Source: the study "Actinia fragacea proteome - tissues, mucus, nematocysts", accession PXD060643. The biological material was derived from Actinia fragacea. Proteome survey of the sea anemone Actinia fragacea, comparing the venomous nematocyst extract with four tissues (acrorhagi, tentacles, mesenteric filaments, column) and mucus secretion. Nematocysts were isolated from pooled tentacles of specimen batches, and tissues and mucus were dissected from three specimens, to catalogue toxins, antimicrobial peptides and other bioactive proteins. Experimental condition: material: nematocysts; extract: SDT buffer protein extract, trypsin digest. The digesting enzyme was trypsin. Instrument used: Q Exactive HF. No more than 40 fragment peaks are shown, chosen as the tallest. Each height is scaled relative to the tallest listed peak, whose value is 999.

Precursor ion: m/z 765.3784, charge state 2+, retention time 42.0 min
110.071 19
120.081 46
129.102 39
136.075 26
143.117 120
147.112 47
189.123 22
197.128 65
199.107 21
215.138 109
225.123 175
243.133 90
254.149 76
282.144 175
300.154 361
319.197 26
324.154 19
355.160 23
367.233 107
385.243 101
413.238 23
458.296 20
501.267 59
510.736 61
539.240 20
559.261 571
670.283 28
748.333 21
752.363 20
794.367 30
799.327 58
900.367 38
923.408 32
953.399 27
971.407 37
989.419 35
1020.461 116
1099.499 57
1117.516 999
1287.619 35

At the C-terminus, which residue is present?
Lysine [K].

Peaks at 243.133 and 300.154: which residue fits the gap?
A residue mass of 57.021, that of glycine (G), matches the observed gap of 57.021.

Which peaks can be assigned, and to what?
129.102 = y1-H2O, 147.112 = y1, 215.138 = a2, 225.123 = b2-H2O, 243.133 = b2, 282.144 = b3-H2O, 300.154 = b3, 319.197 = y3, 324.154 = PPE internal, 355.160 = PEQ internal, 385.243 = a4, 413.238 = b4, 510.736 = y9++, 539.240 = PPEQS internal, 559.261 = y10++, 670.283 = PPEQSM internal, 794.367 = y7, 923.408 = y8, 1020.461 = y9, 1099.499 = y10-H2O, 1117.516 = y10, 1287.619 = y12

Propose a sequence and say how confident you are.
EIGIPPEQSMETAK (99%)

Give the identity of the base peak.
That's y10 at m/z 1117.516, in other words the last 10 residues (PPEQSMETAK), charge 1+.